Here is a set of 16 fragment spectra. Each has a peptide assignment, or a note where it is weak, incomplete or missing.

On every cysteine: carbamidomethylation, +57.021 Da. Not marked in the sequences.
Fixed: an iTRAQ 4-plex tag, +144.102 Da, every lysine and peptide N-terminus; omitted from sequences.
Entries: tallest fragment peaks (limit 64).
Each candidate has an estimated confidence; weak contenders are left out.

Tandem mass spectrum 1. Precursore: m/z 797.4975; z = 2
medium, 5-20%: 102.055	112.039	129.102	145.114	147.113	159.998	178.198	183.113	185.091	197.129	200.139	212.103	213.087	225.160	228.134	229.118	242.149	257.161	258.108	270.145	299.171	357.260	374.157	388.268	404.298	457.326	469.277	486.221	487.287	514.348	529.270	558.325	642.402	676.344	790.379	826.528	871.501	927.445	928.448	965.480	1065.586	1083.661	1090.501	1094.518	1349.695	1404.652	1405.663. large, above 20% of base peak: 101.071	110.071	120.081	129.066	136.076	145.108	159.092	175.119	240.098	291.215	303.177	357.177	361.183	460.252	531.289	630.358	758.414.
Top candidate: unidentified

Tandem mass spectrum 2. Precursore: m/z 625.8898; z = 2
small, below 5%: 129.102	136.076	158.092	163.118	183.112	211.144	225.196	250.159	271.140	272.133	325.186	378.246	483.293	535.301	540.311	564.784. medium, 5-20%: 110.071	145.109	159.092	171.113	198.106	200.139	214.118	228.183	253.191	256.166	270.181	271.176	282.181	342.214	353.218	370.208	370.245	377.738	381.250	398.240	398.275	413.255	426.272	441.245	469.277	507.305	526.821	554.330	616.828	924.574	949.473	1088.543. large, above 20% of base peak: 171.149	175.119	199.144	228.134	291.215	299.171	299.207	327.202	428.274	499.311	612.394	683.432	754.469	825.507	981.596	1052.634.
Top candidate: not identified

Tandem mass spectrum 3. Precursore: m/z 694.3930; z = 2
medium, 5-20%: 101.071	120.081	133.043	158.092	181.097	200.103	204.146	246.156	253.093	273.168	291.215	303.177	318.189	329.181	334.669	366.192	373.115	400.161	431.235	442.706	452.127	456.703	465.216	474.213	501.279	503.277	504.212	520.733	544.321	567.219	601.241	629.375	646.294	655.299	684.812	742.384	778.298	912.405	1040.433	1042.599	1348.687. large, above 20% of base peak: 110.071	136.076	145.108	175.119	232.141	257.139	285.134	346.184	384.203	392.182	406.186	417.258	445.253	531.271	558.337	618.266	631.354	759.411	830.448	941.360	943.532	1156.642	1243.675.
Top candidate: TAQVQTALAQGR (confidence 0.45); else TAVQQTALAQGR (confidence 0.10); else QLDSIIGERGR (confidence 0.05)
Fragment annotation, taking the likeliest candidate: [(101.071, "immonium Q"), (145.108, "intact tag"), (158.092, "y1-NH3"), (175.119, "y1"), (232.141, "y2"), (246.156, "b1"), (329.181, "VQT internal"), (417.258, "a3"), (431.235, "y4"), (445.253, "b3"), (544.321, "b4"), (943.532, "y9"), (1156.642, "b10")]

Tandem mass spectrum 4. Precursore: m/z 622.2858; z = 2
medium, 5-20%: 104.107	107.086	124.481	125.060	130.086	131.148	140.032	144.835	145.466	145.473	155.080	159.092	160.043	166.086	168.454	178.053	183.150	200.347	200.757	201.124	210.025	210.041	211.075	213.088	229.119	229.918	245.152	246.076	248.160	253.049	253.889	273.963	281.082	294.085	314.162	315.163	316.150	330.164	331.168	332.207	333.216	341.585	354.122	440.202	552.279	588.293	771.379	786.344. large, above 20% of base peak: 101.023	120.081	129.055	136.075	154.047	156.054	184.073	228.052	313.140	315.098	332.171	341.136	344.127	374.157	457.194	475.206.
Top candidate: unidentified

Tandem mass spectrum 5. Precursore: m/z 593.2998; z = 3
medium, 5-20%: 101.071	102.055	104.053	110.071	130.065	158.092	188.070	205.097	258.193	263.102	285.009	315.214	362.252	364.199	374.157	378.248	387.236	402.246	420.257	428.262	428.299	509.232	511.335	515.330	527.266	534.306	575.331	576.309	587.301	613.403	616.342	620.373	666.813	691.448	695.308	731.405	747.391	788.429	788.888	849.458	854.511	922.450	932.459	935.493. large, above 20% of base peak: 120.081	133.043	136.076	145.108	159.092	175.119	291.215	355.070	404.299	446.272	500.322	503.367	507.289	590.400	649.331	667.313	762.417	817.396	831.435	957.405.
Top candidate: not identified

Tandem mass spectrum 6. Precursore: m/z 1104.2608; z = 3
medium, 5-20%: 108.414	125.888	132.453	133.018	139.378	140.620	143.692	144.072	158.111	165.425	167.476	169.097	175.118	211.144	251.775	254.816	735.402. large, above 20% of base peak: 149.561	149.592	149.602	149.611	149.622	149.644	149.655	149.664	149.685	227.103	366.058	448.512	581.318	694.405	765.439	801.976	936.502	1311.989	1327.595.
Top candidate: not identified

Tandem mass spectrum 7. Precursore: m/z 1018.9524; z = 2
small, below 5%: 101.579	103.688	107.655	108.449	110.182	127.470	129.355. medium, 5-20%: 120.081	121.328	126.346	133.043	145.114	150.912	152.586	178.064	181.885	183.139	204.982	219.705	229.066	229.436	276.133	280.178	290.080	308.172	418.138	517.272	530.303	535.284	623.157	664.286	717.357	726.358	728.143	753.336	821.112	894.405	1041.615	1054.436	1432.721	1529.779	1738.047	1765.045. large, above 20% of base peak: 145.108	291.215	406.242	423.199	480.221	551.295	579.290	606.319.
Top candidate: unidentified

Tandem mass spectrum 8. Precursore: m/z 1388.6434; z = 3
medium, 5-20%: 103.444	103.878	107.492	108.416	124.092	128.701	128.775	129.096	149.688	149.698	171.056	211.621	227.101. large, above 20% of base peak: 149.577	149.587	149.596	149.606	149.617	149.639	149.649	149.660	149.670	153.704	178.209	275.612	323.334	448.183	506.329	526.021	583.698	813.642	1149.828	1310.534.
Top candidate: no reliable match

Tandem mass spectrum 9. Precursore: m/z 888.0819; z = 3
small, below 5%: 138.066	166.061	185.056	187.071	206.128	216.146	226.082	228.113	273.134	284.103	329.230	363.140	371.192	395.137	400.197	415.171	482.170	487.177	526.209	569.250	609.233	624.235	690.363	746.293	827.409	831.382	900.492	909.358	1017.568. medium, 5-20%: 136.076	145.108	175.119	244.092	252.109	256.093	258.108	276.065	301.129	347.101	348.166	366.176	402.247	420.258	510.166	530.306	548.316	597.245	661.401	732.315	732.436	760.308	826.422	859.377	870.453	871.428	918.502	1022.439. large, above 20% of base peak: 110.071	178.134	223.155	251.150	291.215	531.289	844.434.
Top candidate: no confident match

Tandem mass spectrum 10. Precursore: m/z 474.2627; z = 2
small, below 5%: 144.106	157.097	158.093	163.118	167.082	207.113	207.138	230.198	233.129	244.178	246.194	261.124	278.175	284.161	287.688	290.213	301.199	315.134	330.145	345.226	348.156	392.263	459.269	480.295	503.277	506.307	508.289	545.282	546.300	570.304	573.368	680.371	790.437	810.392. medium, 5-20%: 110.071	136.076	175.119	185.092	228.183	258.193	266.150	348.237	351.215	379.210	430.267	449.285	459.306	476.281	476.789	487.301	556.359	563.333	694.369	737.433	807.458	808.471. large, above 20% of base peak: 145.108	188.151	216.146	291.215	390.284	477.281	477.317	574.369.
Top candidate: not identified

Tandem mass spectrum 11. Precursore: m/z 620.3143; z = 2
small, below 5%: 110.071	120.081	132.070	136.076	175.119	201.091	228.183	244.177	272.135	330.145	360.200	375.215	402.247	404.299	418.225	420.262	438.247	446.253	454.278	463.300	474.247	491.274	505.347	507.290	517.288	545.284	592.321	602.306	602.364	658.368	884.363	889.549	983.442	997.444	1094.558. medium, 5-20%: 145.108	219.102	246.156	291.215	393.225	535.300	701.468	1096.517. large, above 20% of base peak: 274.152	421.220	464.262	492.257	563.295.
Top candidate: unassigned

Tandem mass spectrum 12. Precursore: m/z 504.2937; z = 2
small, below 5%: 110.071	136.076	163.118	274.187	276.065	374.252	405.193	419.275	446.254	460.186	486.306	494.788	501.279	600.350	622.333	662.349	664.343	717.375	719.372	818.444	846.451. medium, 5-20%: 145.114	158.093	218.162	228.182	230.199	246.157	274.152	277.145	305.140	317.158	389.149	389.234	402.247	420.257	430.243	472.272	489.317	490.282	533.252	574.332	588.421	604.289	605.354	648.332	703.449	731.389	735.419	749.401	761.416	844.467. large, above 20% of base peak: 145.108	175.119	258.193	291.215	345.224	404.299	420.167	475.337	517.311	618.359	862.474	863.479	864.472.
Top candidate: not identified

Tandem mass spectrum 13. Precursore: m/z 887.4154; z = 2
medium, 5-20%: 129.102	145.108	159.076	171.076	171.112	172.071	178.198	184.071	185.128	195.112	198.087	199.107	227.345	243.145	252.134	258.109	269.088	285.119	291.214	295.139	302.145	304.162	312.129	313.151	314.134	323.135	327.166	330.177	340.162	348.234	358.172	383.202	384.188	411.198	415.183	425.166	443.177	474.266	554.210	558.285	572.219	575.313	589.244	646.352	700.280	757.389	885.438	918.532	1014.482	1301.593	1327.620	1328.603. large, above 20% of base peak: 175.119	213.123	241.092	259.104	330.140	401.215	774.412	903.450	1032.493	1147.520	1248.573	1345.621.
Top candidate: unknown

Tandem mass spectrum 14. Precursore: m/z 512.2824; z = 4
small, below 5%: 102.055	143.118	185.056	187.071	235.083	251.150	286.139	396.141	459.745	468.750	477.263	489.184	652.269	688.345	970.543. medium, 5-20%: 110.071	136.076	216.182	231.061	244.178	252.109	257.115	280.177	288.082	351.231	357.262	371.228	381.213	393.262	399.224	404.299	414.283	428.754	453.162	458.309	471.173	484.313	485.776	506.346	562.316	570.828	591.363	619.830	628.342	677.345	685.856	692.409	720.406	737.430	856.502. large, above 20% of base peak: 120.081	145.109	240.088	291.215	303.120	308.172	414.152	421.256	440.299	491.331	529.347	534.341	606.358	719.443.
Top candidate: none found

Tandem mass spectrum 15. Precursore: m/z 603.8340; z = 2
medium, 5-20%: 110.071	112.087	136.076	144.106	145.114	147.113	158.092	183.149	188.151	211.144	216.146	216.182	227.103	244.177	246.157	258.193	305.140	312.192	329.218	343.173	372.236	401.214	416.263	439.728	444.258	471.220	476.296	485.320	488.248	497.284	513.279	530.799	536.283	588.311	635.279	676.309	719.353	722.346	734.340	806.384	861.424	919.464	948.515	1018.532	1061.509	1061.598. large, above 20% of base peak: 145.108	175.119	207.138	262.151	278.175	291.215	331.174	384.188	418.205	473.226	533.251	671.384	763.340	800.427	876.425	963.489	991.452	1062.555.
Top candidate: no peptide assigned

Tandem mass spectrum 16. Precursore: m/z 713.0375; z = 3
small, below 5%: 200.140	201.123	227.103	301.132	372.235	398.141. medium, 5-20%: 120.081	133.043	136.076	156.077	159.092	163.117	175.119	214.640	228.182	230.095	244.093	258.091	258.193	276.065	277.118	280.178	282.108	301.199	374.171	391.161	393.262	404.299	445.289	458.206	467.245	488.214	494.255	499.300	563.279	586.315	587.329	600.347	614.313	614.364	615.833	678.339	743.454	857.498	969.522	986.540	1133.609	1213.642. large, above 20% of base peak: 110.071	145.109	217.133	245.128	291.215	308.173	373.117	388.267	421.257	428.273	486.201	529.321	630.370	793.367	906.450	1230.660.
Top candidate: YIPCDIPFENLTTHK at M+1 (confidence 0.90)
Share of listed intensity explained: 79%
Fragment annotation: [(110.071, "immonium H"), (120.081, "immonium F"), (133.043, "immonium C(cam)"), (136.076, "immonium Y"), (145.109, "intact tag"), (214.640, "y2++"), (217.133, "PF-CO internal"), (230.095, "PC-CO internal"), (244.093, "EN internal"), (245.128, "PF internal"), (258.091, "PC internal"), (276.065, "CD internal"), (277.118, "FE internal"), (280.178, "a1"), (291.215, "y1"), (308.173, "b1"), (373.117, "PCD internal"), (374.171, "PFE internal"), (391.161, "FEN internal"), (393.262, "a2"), (421.257, "b2"), (428.273, "y2"), (486.201, "IPCD internal"), (488.214, "PFEN internal"), (529.321, "y3"), (615.833, "y9++"), (630.370, "y4"), (678.339, "b4"), (743.454, "y5"), (793.367, "b5"), (857.498, "y6"), (906.450, "b6"), (986.540, "y7"), (1133.609, "y8"), (1213.642, "y9-NH3"), (1230.660, "y9")]

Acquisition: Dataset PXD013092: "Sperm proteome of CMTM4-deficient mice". Origin (species): Mus musculus. Recorded for this sample: material: sperm; itraq mix: Cmtm4 knockout and wild type. The sample was digested using trypsin. Acquisition was done on Q Exactive.